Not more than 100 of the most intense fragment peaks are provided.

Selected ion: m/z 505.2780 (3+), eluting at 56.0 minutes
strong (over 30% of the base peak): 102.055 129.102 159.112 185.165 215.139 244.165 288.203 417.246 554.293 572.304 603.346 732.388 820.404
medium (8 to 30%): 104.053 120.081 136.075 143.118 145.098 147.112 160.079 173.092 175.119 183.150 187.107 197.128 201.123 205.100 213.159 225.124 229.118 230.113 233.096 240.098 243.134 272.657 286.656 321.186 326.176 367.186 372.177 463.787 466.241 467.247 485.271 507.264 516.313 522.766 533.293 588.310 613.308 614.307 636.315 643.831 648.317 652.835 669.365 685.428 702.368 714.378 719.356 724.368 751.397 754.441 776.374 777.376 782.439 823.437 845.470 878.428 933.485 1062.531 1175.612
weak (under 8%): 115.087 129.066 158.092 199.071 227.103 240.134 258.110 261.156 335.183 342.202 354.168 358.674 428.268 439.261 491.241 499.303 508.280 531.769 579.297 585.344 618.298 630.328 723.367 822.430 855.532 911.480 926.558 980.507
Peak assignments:
175.12 → y1
288.20 → y2
417.25 → y3
516.31 → y4
603.35 → y5
732.39 → y6
845.47 → y7
485.27 → b4
572.30 → b5
286.66 → b5^2
669.37 → b6
335.18 → b6^2
782.44 → b7
911.48 → b8
158.09 → y1-NH3
714.38 → y6-H2O
554.29 → b5-H2O
326.18 → b6-H2O^2
980.51 → b9-H2O
754.44 → a7
102.06 → imm E
Sequence: KIQDSPIESVEIR, 99%
Precursor error: -1.7 ppm | Order taken from the database: K1-D4
Probably mixed in: IVELELTADEKEK (3+), giving y1 147.11, b2 213.16, b3 342.20, y4 533.29, y5 648.32, y6 719.36, y7 820.40, y8 933.49, y9 1062.53, y10 1175.61

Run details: Proteins were cut into peptides with trypsin. Fragment spectra were generated by HCD and measured on Orbitrap Exploris 480.